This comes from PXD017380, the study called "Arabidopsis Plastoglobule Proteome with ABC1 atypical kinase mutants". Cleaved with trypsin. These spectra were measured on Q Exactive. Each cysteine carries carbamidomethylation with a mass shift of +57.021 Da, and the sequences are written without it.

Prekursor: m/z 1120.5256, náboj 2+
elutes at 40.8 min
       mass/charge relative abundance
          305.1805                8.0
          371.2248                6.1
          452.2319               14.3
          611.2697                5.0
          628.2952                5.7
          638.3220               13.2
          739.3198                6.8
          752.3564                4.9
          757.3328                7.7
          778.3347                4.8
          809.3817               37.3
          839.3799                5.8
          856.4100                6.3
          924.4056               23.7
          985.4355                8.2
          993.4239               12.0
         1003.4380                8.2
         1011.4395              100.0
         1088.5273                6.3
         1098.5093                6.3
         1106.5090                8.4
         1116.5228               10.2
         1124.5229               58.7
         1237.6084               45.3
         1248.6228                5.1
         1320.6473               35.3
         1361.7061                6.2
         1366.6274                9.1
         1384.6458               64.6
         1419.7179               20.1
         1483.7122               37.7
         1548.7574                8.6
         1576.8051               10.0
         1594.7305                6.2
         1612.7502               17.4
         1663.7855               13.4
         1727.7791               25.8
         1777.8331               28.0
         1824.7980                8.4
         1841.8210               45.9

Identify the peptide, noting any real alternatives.
DLGINDEVM(+15.99)LLSDGNGEFTGK 99%

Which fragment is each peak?
y3 305.1805
y6 638.3220
y7 752.3564
y8 809.3817
y9 924.4056
y10 1011.4395
y11 1124.5229
y12 1237.6084
y13 1384.6458
y14 1483.7122
y15 1612.7502
y16 1727.7791
y17 1841.8210
b6 628.2952
b7 757.3328
b8 856.4100
b9 1003.4380
b10 1116.5228
y10-H2O 993.4239
y11-H2O 1106.5090
y13-CH4SO 1320.6473
y13-H2O 1366.6274
y14-CH4SO 1419.7179
y15-CH4SO 1548.7574
y15-H2O 1594.7305
y16-CH4SO 1663.7855
y17-CH4SO 1777.8331
y17-NH3 1824.7980
b6-NH3 611.2697
b7-H2O 739.3198
b8-NH3 839.3799
b9-H2O 985.4355
b10-H2O 1098.5093
a10 1088.5273